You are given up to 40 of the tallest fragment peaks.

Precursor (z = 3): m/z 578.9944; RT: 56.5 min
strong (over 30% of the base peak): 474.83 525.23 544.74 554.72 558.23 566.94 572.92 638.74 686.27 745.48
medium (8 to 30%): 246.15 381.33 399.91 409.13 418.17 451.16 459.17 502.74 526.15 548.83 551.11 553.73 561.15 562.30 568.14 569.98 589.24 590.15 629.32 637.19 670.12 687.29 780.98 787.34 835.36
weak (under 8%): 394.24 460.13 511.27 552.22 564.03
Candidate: [+304.2071]-DAVSTGLTGAVNVAR
Confidence: high
PTMs: a TMTpro tag on the N-terminus
Share of listed intensity explained: 64%
Cleavages seen: 8 of 14
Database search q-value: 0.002
Observed mass: 1733.961 Da
Residues whose order the peaks leave open: D1-G6, N12-V13
Fragment assignments:
y2	246.15
y4	459.17
y5	558.23
y6	629.32
y7	686.27
y8	787.34
y8(2+)	394.24
y9(2+)	451.16
b6	835.36
b7(2+)	474.83
b8(2+)	525.23
b9(2+)	553.73
b10(2+)	589.24
b11(2+)	638.74
b13(2+)	745.48
b14(2+)	780.98
b9-H2O(2+)	544.74
parent-H2O(3+)	572.92
y4 isotope	460.13
y7 isotope	687.29

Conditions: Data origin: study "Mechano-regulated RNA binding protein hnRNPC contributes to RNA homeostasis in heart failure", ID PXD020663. The sample analysed here came from Homo sapiens. Digestion enzyme: trypsin. Instrument: Orbitrap Fusion Lumos; fragmentation: CID. Fragment m/z values are accurate only to about 0.5.